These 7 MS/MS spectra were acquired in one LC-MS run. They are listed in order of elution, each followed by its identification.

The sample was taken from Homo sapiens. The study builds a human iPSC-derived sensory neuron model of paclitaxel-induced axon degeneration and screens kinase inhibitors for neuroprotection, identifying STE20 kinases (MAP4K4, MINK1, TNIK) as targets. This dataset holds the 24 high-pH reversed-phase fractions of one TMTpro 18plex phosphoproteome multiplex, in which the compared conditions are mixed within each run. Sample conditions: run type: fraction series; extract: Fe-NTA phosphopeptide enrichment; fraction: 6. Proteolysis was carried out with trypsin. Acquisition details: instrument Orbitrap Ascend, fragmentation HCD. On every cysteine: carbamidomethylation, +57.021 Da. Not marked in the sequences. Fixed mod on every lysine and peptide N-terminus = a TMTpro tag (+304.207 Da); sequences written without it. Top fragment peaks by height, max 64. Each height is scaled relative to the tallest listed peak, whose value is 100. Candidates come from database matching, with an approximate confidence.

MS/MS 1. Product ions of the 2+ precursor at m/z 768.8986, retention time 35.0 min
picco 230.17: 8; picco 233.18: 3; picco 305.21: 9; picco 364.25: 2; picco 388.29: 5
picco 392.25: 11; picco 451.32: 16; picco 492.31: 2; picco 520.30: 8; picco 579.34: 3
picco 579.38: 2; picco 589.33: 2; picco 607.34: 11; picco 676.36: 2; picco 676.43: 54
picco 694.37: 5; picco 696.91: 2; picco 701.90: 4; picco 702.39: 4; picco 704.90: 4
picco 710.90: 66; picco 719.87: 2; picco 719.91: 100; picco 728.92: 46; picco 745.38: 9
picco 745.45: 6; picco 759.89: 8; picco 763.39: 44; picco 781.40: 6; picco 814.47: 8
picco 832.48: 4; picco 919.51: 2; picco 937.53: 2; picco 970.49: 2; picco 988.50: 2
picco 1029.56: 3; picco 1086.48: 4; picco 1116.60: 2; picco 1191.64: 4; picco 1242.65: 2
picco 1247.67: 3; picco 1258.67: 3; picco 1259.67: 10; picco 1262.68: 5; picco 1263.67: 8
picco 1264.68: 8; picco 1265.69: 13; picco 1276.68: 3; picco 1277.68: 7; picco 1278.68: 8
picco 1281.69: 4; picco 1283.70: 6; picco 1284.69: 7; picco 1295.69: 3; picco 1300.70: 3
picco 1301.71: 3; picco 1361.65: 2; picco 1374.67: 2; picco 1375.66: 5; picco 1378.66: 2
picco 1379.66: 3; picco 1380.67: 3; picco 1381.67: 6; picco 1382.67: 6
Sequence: SQSSS[Phospho]PQK
ID confidence: 99%
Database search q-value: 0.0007
Annotated peaks: 305.21 [whole tag]; 364.25 [a(1)]; 392.25 [b(1)]; 451.32 [y(1)]; 492.31 [a(2)]; 520.30 [b(2)]; 579.34 [a(3)]; 579.38 [y(2)]; 589.33 [b(3)-H2O]; 607.34 [b(3)]; 676.36 [b(4)-H2O]; 676.43 [y(3)]; 694.37 [b(4)]; 719.91 [p-H3PO4(2+)]; 745.45 [y(4)-H3PO4]; 759.89 [p-H2O(2+)]; 763.39 [b(5)-H3PO4]; 832.48 [y(5)-H3PO4]; 919.51 [y(6)-H3PO4]; 988.50 [b(7)-H3PO4]; 1086.48 [b(7)]

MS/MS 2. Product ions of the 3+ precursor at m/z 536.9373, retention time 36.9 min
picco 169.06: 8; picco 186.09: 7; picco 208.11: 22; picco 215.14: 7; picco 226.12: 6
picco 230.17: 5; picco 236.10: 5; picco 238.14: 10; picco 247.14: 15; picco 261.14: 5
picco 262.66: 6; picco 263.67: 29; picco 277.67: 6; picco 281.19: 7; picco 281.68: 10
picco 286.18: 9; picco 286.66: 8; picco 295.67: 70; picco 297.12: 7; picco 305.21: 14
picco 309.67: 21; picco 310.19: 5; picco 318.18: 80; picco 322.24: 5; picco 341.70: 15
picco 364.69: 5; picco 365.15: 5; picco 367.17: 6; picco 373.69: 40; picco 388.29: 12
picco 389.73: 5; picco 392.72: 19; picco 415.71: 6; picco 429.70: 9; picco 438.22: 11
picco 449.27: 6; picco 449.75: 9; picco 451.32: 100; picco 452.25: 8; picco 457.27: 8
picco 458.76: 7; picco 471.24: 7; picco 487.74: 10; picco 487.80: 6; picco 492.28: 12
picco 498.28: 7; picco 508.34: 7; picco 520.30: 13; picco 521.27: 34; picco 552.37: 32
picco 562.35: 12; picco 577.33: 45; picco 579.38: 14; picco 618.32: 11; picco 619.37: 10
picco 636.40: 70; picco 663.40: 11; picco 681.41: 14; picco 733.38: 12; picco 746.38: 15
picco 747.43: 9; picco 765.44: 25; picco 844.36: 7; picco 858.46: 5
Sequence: M[Oxidation]S[Phospho]PQEGQK
ID confidence: 99%
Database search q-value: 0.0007
Annotated peaks: 281.68 [y(2)-NH3(2+)]; 305.21 [whole tag]; 310.19 [y(3)-NH3(2+)]; 451.32 [y(1)]; 452.25 [b(1)]; 521.27 [b(2)-H3PO4]; 562.35 [y(2)-NH3]; 579.38 [y(2)]; 618.32 [b(3)-H3PO4]; 619.37 [y(3)-NH3]; 636.40 [y(3)]; 746.38 [b(4)-H3PO4]; 747.43 [y(4)-H2O]; 765.44 [y(4)]; 844.36 [b(4)]

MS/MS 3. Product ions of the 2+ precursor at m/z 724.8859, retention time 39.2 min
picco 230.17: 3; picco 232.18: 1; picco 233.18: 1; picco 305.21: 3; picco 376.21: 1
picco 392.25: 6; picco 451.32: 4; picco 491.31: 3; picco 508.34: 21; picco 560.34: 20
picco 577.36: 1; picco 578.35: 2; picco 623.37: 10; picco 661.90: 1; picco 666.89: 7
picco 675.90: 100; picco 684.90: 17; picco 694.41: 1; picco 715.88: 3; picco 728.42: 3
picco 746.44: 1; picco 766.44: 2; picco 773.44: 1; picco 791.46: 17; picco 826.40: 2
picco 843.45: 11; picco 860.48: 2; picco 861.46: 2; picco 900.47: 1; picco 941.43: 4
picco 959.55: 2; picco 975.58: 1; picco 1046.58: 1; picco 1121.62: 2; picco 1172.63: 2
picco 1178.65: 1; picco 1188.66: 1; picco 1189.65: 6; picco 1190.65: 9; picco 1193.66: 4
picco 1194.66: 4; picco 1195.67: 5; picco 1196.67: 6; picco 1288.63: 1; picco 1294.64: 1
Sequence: SPS[Phospho]QDVK
ID confidence: 85%
Close rivals: another sequence or form - 15%
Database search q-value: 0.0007
Annotated peaks: 305.21 [whole tag]; 392.25 [b(1)]; 451.32 [y(1)]; 675.90 [p-H3PO4(2+)]; 715.88 [p-H2O(2+)]; 900.47 [b(6)-H3PO4]; 959.55 [y(6)-H3PO4]

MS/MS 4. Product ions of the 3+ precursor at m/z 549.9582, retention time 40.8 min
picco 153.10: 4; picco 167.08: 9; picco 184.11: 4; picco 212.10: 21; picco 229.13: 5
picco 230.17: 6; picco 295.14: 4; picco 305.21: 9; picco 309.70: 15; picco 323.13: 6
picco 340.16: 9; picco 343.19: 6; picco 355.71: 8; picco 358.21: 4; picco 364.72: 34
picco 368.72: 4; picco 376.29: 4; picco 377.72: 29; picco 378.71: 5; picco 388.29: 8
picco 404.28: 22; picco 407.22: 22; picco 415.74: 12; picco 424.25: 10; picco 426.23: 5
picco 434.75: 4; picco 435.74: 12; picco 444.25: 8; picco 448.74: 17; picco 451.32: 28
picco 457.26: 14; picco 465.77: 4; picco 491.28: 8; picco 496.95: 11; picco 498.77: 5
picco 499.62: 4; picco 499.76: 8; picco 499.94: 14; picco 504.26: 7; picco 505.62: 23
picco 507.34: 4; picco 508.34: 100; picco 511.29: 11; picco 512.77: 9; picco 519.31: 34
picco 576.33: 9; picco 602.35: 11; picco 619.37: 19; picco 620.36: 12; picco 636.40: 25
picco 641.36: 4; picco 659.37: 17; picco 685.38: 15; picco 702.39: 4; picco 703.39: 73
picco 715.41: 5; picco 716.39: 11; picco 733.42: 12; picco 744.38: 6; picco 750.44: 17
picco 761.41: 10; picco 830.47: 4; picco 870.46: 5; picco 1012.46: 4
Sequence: VDTT[Phospho]PNQGK
ID confidence: 98%
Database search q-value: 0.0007
Annotated peaks: 184.11 [int(PN-CO)]; 212.10 [int(PN)]; 305.21 [whole tag]; 340.16 [int(PNQ)]; 376.29 [a(1)]; 404.28 [b(1)]; 415.74 [y(5)-NH3(2+)]; 424.25 [y(5)(2+)]; 451.32 [y(1)]; 465.77 [y(6)-H3PO4(2+)]; 508.34 [y(2)]; 519.31 [b(2)]; 602.35 [b(3)-H2O]; 619.37 [y(3)-NH3]; 620.36 [b(3)]; 636.40 [y(3)]; 703.39 [b(4)-H3PO4]; 733.42 [y(4)-NH3]; 750.44 [y(4)]; 830.47 [y(5)-NH3]; 1012.46 [b(6)]

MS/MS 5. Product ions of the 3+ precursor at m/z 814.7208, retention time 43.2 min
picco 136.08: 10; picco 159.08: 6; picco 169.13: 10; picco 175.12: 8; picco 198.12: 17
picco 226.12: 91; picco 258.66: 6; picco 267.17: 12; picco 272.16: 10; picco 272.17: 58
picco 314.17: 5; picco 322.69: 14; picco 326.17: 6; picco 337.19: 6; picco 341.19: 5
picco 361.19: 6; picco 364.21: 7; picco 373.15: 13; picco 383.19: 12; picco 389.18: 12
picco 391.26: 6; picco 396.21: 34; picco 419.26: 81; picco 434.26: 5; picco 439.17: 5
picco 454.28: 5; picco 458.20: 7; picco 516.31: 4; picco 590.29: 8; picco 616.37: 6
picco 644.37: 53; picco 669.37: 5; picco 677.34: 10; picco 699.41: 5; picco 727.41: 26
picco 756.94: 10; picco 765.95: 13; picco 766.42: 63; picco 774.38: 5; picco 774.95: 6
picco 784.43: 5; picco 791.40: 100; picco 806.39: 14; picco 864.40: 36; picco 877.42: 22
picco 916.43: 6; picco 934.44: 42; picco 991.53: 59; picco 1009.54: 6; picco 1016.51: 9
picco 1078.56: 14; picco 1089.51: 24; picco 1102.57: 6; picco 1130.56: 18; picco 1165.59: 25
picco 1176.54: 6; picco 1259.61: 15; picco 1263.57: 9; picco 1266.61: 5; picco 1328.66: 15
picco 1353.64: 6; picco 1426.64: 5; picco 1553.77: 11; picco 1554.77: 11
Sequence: NPQM[Oxidation]PQYSSPQPGSALS[Phospho]PR
ID confidence: 99%
Annotated peaks: 136.08 [imm(Y)]; 159.08 [int(SA)]; 175.12 [y(1)]; 198.12 [int(PQ-CO)]; 226.12 [int(PQ)]; 272.16 [int(SAL)]; 272.17 [y(2)]; 341.19 [y(3)-H3PO4]; 373.15 [int(PQM[Oxidation])]; 389.18 [int(PQY)]; 391.26 [a(1)]; 419.26 [b(1)]; 439.17 [y(3)]; 454.28 [y(4)-H3PO4]; 516.31 [b(2)]; 616.37 [a(3)]; 644.37 [b(3)]; 669.37 [y(7)-H3PO4]; 727.41 [b(4)-CH4SO]; 766.42 [y(8)-H3PO4]; 774.38 [b(4)-NH3]; 791.40 [b(4)]; 864.40 [y(8)]; 991.53 [y(10)-H3PO4]; 1016.51 [b(6)]; 1078.56 [y(11)-H3PO4]; 1089.51 [y(10)]; 1165.59 [y(12)-H3PO4]; 1176.54 [y(11)]; 1263.57 [y(12)]; 1266.61 [b(8)]; 1328.66 [y(13)-H3PO4]; 1353.64 [b(9)]; 1426.64 [y(13)]; 1553.77 [y(15)-H3PO4]; 1554.77 [y(15)-H3PO4+i]

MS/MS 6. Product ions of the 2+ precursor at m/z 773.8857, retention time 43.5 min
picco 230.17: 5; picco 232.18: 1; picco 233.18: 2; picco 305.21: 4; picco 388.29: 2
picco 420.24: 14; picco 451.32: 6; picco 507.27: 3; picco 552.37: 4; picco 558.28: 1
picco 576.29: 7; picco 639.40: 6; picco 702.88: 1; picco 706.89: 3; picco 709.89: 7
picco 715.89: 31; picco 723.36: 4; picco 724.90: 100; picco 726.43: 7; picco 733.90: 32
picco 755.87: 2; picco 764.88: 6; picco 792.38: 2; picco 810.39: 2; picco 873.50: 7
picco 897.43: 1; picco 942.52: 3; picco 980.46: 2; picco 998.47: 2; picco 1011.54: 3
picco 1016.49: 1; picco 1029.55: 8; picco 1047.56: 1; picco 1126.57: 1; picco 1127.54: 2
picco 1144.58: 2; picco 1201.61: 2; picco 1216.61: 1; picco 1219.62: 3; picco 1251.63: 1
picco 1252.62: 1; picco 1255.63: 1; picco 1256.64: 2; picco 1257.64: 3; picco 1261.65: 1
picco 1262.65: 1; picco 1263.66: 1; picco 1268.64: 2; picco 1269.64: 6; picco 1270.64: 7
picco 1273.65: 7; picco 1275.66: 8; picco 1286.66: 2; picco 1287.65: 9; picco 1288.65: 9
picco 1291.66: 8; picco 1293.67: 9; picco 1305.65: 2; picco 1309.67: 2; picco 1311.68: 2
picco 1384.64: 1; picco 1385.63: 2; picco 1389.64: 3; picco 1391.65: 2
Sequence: DSS[Phospho]FSSTK
ID confidence: 98%
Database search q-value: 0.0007
Annotated peaks: 305.21 [whole tag]; 420.24 [b(1)]; 451.32 [y(1)]; 507.27 [b(2)]; 552.37 [y(2)]; 576.29 [b(3)-H3PO4]; 639.40 [y(3)]; 723.36 [b(4)-H3PO4]; 724.90 [p-H3PO4(2+)]; 726.43 [y(4)]; 764.88 [p-H2O(2+)]; 810.39 [b(5)-H3PO4]; 873.50 [y(5)]; 897.43 [b(6)-H3PO4]; 942.52 [y(6)-H3PO4]; 998.47 [b(7)-H3PO4]; 1029.55 [y(7)-H3PO4]; 1127.54 [y(7)]

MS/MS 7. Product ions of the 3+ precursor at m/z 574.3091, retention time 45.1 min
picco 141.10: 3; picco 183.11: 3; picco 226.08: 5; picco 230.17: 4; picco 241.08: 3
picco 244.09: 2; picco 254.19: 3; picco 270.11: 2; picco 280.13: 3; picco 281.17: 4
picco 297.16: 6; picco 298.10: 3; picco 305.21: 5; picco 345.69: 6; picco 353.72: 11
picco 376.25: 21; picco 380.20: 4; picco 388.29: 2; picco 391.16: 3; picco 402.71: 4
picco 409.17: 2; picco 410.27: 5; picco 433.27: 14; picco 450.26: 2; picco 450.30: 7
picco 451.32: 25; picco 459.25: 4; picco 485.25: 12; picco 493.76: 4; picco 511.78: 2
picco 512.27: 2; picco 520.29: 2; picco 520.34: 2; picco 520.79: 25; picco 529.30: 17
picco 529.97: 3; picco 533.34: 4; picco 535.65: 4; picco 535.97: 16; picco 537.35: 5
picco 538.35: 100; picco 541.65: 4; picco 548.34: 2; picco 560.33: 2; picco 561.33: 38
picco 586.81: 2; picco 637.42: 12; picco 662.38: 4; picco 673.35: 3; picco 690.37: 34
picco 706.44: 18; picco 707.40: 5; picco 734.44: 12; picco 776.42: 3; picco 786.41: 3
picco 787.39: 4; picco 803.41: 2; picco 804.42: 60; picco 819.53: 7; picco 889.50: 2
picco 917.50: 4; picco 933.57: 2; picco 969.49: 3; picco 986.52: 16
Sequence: AGQENIS[Phospho]VSK
ID confidence: 99%
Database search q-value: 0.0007
Annotated peaks: 226.08 [int(EN-H2O)]; 244.09 [int(EN)]; 305.21 [whole tag]; 353.72 [y(4)-H3PO4(2+)]; 376.25 [b(1)]; 402.71 [y(4)(2+)]; 410.27 [y(5)-H3PO4(2+)]; 433.27 [b(2)]; 451.32 [y(1)]; 459.25 [y(5)(2+)]; 520.34 [y(2)-H2O]; 533.34 [a(3)]; 538.35 [y(2)]; 541.65 [p-H3PO4(3+)]; 561.33 [b(3)]; 637.42 [y(3)]; 662.38 [a(4)]; 690.37 [b(4)]; 706.44 [y(4)-H3PO4]; 776.42 [a(5)]; 786.41 [b(5)-H2O]; 787.39 [b(5)-NH3]; 804.42 [b(5)]; 819.53 [y(5)-H3PO4]; 889.50 [a(6)]; 917.50 [b(6)]; 933.57 [y(6)-H3PO4]; 986.52 [b(7)-H3PO4]